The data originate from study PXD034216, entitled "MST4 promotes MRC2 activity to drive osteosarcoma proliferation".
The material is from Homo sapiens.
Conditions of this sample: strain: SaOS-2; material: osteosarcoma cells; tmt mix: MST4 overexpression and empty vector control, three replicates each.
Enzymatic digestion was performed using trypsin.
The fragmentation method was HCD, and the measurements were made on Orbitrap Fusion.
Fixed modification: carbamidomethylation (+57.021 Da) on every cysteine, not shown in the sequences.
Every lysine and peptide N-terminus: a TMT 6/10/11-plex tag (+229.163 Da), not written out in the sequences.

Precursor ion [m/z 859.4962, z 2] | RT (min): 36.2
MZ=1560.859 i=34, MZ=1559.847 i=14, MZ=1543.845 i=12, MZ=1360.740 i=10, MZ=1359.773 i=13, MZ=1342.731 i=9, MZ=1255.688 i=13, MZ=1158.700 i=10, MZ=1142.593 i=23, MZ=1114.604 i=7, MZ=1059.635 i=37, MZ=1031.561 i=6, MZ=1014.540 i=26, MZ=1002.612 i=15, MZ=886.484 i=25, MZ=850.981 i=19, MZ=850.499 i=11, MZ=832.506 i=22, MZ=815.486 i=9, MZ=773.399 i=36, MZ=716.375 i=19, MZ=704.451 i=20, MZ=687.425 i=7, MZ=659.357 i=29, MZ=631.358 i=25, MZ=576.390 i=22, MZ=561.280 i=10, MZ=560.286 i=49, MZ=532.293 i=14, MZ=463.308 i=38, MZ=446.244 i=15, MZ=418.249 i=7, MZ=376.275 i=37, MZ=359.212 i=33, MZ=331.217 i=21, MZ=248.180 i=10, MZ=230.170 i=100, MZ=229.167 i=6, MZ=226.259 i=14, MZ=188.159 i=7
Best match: ESNVGGIQQLSK
Probability: 99%
Modified residues: only the fixed ones; Elemental formula: C68[13C]8H130N18[15N]2O24; Calculated monoisotopic mass: 1716.9776 Da; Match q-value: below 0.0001; Taxon: Homo sapiens; Precursor neutral mass: 1716.978 Da
Peaks accounted for:
230.170  tag ion
331.217  a1+
359.212  b1+
376.275  y1+
418.249  a2+
446.244  b2+
463.308  y2+
532.293  a3+
560.286  b3+
576.390  y3+
631.358  a4+
659.357  b4+
687.425  y4-NH3+
704.451  y4+
716.375  b5+
773.399  b6+
815.486  y5-NH3+
832.506  y5+
850.499  precursor-H2O++
850.981  precursor-NH3++
886.484  b7+
1002.612  y7+
1014.540  b8+
1059.635  y8+
1114.604  a9+
1142.593  b9+
1158.700  y9+
1255.688  b10+
1342.731  b11+
1359.773  y11+